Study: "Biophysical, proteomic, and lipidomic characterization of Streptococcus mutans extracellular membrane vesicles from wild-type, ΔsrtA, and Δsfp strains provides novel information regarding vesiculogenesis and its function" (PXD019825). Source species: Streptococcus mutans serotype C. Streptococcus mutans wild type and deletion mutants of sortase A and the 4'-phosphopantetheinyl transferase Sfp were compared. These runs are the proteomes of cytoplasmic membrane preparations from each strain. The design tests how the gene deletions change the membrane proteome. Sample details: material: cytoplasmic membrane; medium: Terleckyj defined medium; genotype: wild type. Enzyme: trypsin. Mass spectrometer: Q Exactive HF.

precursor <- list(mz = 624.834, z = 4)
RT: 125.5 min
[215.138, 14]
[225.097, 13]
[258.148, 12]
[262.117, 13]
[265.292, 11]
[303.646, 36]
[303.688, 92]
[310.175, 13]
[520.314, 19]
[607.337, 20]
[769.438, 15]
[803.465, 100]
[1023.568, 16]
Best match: FKPEIEEFIGEFNLPVSPLYK
ID confidence: toss-up, 60%
Neutral mass: 2495.307 Da
Annotation: int FN 262.12, y2 310.18, y4 520.31, y5 607.34, y7 803.47